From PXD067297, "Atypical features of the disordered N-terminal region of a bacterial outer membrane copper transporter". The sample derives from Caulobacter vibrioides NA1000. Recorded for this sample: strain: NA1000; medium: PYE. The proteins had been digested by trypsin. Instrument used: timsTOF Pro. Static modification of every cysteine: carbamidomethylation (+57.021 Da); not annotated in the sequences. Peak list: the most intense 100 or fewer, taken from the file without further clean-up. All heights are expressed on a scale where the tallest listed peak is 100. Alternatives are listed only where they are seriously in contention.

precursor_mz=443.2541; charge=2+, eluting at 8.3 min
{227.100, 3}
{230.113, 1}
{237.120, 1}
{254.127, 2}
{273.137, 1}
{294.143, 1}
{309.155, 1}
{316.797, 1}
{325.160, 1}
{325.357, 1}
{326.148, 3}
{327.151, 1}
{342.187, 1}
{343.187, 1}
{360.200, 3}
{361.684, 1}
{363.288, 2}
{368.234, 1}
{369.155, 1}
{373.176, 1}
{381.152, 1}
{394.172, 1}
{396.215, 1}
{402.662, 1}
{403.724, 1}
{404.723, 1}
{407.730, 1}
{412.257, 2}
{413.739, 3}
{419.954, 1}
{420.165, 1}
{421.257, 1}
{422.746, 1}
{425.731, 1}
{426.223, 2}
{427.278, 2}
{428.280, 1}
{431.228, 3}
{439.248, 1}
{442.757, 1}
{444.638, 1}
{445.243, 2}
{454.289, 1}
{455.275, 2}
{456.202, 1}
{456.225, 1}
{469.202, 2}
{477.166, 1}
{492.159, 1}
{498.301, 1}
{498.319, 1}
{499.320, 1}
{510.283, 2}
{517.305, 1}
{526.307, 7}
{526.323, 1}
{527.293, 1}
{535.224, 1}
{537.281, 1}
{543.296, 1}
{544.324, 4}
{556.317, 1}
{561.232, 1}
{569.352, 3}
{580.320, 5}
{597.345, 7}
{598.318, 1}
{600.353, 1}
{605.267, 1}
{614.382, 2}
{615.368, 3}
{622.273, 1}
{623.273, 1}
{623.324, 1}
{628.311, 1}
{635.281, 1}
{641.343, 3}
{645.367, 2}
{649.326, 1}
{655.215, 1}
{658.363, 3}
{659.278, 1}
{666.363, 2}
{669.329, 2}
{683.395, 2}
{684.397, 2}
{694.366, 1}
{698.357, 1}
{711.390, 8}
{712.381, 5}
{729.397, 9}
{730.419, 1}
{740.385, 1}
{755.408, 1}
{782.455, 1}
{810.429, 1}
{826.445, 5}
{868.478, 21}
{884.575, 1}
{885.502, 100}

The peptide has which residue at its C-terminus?
That is arginine (R).

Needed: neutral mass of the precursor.
Mass (neutral) 884.494 Da, computed as (m/z − 1.00728) × 2.

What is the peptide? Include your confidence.
RANIAANR
Match confidence: 99%

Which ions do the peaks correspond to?
325.160 = b3-NH3, 342.187 = b3, 360.200 = y3, 427.278 = a4, 428.280 = a4 isotope, 431.228 = y4, 455.275 = b4, 526.307 = b5, 527.293 = y5-NH3, 544.324 = y5, 569.352 = a6, 580.320 = b6-NH3, 597.345 = b6, 641.343 = y6-NH3, 658.363 = y6, 683.395 = a7, 684.397 = a7 isotope, 694.366 = b7-NH3, 711.390 = b7, 712.381 = y7-NH3, 729.397 = y7, 885.502 = parent

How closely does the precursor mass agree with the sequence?
The m/z should be 443.2543 in theory, so the error is -0.5 ppm.

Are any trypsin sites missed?
1 altogether: after R1.

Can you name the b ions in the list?
b3, b4, b5, b6 and b7.

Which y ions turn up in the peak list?
y3, y4, y5, y6 and y7.